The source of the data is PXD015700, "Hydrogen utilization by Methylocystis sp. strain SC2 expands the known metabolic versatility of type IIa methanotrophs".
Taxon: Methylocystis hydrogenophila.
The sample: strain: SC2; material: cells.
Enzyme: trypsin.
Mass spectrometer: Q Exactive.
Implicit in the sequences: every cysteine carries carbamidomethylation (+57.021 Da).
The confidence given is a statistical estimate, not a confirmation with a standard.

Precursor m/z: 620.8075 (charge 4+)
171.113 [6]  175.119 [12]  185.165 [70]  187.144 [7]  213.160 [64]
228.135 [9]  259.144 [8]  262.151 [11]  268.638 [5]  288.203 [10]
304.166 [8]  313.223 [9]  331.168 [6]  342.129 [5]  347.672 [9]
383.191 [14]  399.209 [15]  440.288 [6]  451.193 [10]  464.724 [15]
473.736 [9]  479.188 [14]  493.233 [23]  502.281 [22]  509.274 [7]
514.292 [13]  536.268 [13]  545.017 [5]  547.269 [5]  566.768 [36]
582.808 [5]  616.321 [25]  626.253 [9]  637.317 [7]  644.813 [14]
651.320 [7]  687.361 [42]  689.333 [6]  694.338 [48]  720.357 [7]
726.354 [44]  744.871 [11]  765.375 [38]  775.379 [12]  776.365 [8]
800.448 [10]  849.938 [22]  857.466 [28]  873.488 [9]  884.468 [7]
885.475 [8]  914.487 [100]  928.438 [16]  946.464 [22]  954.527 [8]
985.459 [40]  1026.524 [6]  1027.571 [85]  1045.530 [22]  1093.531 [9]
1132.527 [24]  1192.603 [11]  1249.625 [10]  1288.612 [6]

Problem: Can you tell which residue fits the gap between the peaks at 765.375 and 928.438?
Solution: Spacing 163.063 -> tyrosine (Y), residue mass 163.063.

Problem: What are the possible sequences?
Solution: GVFPEDHPLSLGVFGYAGTHHSR
Estimated probability: 99%
Next best: none

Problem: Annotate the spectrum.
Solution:
y1	175.119
y2	262.151
y3	399.209
y4	536.268
y4^2	268.638
y5	637.317
y6	694.338
y6^2	347.672
y7	765.375
y7^2	383.191
y8	928.438
y8^2	464.724
y9	985.459
y9^2	493.233
y10	1132.527
y10^2	566.768
y12	1288.612
y12^2	644.813
y14^2	744.871
y16^2	849.938
y20^3	726.354
y20^4	545.017
y21^3	775.379
b3	304.166
b11	1192.603
b12	1249.625
PED internal	342.129
PEDH internal	479.188
Probable co-eluting peptide: IVIGGLANPMVR (2+), giving b2 213.160, b5 440.288, y4 502.281, y5 616.321, y6 687.361, y7 800.448, y8 857.466, y9 914.487, y10 1027.571